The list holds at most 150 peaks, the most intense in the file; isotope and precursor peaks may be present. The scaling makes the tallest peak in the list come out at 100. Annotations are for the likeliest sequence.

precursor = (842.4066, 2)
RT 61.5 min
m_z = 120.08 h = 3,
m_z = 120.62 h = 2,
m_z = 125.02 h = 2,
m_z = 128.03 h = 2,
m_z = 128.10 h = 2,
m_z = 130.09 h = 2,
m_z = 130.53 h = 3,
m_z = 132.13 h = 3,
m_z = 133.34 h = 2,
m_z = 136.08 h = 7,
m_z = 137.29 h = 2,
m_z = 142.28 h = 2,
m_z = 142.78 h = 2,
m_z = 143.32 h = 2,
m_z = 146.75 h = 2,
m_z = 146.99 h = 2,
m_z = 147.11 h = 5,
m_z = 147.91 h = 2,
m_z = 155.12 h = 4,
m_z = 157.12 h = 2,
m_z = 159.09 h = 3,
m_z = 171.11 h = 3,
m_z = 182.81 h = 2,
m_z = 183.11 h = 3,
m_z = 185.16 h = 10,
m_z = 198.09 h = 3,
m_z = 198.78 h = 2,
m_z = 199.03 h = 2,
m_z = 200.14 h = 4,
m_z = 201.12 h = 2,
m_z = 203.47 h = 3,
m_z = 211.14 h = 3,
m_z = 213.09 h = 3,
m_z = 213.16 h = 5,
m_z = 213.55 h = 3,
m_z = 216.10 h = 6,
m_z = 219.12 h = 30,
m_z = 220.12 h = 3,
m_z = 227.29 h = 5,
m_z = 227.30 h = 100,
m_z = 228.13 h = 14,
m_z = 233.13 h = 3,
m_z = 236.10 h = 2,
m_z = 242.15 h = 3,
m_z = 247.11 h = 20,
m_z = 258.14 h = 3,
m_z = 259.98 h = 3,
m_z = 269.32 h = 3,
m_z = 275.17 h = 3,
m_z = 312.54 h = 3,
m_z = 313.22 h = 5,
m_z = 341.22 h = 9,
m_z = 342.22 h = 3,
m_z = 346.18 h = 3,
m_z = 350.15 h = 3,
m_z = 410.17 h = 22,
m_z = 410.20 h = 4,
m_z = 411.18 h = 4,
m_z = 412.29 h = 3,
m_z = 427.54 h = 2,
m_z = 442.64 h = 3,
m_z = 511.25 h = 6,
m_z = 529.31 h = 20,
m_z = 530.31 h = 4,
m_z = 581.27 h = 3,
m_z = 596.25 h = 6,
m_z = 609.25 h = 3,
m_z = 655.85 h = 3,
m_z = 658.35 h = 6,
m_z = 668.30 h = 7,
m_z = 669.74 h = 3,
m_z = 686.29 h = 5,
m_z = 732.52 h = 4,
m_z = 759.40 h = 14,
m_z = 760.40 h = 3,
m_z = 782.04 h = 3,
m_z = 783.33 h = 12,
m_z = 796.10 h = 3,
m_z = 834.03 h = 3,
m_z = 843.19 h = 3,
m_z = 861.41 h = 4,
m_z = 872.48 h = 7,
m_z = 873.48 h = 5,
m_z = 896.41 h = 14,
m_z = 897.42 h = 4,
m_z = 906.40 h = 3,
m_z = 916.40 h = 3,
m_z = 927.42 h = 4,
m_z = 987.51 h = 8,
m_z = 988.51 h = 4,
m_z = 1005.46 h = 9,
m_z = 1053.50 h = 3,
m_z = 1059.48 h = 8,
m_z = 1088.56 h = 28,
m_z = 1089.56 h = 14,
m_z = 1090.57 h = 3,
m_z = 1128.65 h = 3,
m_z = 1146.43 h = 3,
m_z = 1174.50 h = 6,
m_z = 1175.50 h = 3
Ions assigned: 529.31 y5, 658.35 y6 +E, 759.40 y7 +T, 872.48 y8 +I, 987.51 y9 +D, 1088.56 y10 +T, 247.11 b2 +M[+15.9949]V, 410.17 b3 +Y, 596.25 b4 +W, 183.11 b2-CH4SO, 346.18 b3-CH4SO, 219.12 a2, 258.14 internal-SIG, 136.08 immonium Y, 159.09 immonium W, 220.12 a2 iso1, 411.18 b3 iso1, 530.31 y5 iso1, 760.40 y7 iso1, 873.48 y8 iso1, 988.51 y9 iso1, 1089.56 y10 iso1, 1090.57 y10 iso2
Ranking:
1) M[+15.9949]VYWTDITEPSIGR - near certain, 99%
Chemical formula: C75H114N18O24S
Precursor error: +0.7 ppm
Intensity explained: 36%
Species: Homo sapiens

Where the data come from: The sample under study is from Homo sapiens. Tissue was pulverised and extracted in RIPA buffer. EVs were isolated by collagenase digestion, size exclusion chromatography and density gradient ultracentrifugation. Digestion used the PreOmics iST kit (Lys-C/trypsin). Label-free LC-MS/MS was run on an Orbitrap Exploris 480. The proteins had been digested by trypsin. Data were collected with HCD fragmentation on Orbitrap Exploris 480.